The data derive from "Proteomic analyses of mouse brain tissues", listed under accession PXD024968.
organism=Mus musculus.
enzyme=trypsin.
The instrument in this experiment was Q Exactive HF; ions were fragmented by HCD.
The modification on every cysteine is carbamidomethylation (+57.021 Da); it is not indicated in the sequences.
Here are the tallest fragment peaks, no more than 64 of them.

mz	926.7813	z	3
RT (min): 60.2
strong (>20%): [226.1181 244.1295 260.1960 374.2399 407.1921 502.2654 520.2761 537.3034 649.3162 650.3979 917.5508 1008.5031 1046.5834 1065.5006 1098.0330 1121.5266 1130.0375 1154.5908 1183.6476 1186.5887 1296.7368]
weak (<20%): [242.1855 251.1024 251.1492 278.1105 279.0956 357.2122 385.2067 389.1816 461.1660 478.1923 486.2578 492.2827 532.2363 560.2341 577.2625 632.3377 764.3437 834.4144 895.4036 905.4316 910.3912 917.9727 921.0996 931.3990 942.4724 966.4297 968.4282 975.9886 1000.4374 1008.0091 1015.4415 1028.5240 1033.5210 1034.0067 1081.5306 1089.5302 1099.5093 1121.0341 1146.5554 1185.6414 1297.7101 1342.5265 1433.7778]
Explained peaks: y2-H2O (242.1855); internal DK (244.1295); a2 (251.1024); internal HL (251.1492); y2 (260.1960); b2 (279.0956); y3-NH3 (357.2122); y3 (374.2399); b3-H2O (389.1816); b3 (407.1921); internal DKIE (486.2578); a4 (492.2827); b4-H2O (502.2654); b4 (520.2761); y4 (537.3034); b5 (649.3162); y5 (650.3979); b6 (764.3437); b7 (895.4036); y8 (917.5508); parent-NH3^3 (921.0996); b15^2 (931.3990); y16^2 (942.4724); b8 (966.4297); y17^2 (1008.0091); y17^2 M+1 (1008.5031); b17^2 (1015.4415); y9 (1046.5834); y18^2 (1065.5006); y19-CH4SO^2 (1098.0330); y19-H2O^2 (1121.0341); b19^2 (1121.5266); y19^2 (1130.0375); y10 (1183.6476); y20^2 (1186.5887); y11 (1296.7368); y12 (1433.7778)
Proposed peptide: YDKIEDMAM[Oxidation]MTHLHEPAVLYNLK, probability 50%; alternatively YDKIEDMAMM[Oxidation]THLHEPAVLYNLK, probability 45%
Observed mass: 2777.322 Da